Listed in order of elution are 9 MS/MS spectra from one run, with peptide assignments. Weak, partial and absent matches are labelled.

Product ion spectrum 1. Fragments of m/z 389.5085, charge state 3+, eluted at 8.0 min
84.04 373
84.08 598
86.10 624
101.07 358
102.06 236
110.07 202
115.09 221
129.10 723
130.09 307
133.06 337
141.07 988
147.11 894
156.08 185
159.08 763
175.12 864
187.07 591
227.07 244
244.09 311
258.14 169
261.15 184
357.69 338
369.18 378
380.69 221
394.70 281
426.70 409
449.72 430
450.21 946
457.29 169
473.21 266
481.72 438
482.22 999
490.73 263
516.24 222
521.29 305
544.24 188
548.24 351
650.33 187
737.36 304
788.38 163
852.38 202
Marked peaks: imm(E-H2O) 84.04; imm(K-NH3) 84.08; imm(Q) 101.07; imm(E) 102.06; a2 159.08; y1 175.12; b2 187.07; y4++ 261.15; y6++ 369.18; y7-CH4SO++ 394.70; y7++ 426.70; y4-CH4SO 457.29; y8-H2O++ 481.72; y8-NH3++ 482.22; y8++ 490.73; y9-CH4SO++ 516.24; y4 521.29; y9++ 548.24; y5 650.33; y6 737.36; y7 852.38
Candidate: ADQDSEAM[+15.9949]KR 0.99
Mods: oxidation on M8
Protein's organism: Bos taurus

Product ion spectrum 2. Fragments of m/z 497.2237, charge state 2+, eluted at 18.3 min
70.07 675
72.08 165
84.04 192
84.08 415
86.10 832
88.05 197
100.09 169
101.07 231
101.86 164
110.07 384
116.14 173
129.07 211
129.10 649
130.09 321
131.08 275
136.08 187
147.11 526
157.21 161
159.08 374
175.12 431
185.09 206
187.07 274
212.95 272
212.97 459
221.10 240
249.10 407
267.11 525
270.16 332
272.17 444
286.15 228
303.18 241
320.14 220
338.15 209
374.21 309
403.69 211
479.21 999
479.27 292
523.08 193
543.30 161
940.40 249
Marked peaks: none
Candidate: unknown

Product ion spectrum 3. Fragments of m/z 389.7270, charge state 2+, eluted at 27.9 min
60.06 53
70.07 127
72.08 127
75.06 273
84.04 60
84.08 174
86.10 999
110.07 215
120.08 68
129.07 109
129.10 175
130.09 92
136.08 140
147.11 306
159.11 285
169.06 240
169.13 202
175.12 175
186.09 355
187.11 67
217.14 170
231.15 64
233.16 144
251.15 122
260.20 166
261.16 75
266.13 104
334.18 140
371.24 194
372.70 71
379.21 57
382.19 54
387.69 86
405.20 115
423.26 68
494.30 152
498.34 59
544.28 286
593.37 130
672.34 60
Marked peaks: imm(V) 72.08; imm(Q-NH3) 84.04; imm(K-NH3) 84.08; imm(L/I) 86.10; y1-H2O 129.10; y1-NH3 130.09; imm(Y) 136.08; y1 147.11; b2-NH3 169.06; b2 186.09; y2 260.20; internal VAY 334.18; y3 423.26; y4 494.30; y5 593.37
Candidate: GQVAYIK 0.95
Mods: none
Protein's organism: Bos taurus

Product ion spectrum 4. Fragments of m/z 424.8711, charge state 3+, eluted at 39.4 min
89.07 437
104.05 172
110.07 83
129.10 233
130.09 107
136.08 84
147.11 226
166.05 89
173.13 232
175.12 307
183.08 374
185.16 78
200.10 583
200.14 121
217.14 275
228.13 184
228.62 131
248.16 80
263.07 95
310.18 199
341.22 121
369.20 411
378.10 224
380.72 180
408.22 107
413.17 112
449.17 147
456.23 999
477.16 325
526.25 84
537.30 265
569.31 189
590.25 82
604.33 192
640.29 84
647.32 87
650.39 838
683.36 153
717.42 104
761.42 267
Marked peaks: imm(M) 104.05; imm(H) 110.07; y1 175.12; y4++ 228.62; b2 263.07; internal INI 341.22; y3 369.20; b3 378.10; b4-CH4SO 413.17; a4 449.17; y4 456.23; b4 477.16; b5-CH4SO 526.25; y5 569.31; b5 590.25; b6-CH4SO 640.29; y6 683.36
Candidate: M[+15.9949]DDVINISGHR 0.99
Mods: oxidation on M1

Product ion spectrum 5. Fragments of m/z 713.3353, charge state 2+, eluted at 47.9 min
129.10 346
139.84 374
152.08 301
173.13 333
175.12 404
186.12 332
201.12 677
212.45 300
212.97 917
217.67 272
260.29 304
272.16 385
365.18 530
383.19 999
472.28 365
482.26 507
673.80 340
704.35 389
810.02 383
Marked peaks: none
Candidate: no confident match

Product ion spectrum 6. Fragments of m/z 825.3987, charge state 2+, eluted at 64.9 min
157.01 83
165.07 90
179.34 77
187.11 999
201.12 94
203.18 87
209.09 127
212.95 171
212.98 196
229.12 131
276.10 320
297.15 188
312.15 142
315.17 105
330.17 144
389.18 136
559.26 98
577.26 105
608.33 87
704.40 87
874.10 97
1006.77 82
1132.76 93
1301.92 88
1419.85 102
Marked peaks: y2 187.11; b2 201.12; y3-H2O 297.15; b3-H2O 312.15; y3 315.17; b3 330.17; internal LM[+15.9949]Q 389.18
Candidate: LSEVEESISTLM[+15.9949]QPA 0.90
Mods: oxidation on M12
Protein's organism: Bos taurus

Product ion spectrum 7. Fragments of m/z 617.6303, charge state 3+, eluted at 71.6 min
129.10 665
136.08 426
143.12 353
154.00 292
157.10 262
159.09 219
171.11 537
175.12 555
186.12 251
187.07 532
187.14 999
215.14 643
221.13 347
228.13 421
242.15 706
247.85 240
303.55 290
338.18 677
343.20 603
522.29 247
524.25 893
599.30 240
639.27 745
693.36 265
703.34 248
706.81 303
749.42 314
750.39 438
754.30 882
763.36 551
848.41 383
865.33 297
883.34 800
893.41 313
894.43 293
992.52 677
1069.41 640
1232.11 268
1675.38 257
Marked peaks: internal VG-CO 129.10; imm(Y) 136.08; internal VG 157.10; y1 175.12; internal GE 187.07; a2 187.14; b2 215.14; internal LN 228.13; internal LQ 242.15; y2 338.18; b3 343.20; y4 524.25; y5 639.27; y6 754.30; y7-H2O 865.33; y7 883.34; y9 1069.41
Candidate: TLQLLNVGEEDDGEYR 0.99
Mods: none
Protein's organism: Bos taurus

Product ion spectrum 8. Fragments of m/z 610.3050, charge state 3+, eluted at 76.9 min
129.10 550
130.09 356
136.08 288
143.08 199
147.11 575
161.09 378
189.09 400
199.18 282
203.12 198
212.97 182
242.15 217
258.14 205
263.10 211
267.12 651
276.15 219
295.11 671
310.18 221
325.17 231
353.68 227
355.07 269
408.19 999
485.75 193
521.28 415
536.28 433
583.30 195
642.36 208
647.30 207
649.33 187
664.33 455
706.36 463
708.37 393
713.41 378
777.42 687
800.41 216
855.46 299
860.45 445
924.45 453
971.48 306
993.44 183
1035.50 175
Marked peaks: y1-H2O 129.10; y1-NH3 130.09; y1 147.11; y2-H2O 258.14; y2 276.15; y4 536.28; b10++ 583.30; y5-NH3 647.30; y5 664.33; b7 777.42; y7-CH4SO 860.45; y7 924.45; y8-NH3 1035.50
Candidate: MLHLQGPQM[+15.9949]LQM[+15.9949]LEK 0.85; else something else 0.15
Mods: oxidation on M9 and oxidation on M12

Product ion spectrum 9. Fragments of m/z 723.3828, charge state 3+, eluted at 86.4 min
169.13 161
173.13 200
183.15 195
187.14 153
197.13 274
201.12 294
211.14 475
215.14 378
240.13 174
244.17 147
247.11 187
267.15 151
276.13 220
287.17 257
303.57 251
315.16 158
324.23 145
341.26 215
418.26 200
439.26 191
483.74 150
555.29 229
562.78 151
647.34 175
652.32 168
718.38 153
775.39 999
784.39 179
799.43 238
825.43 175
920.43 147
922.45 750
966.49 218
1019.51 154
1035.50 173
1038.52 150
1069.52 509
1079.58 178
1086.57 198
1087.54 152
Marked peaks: none
Candidate: unknown

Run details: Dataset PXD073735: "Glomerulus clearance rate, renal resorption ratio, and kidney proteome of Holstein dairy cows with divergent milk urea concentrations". The sample is from Bos taurus. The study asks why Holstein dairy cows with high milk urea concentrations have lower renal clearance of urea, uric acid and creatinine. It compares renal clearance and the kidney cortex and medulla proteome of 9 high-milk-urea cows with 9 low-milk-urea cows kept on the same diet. Recorded for this sample: strain: German Holstein; material: kidney cortex and medulla; medium: total mixed ration, 15% crude protein. Digest: trypsin. Instrument | Q Exactive HF.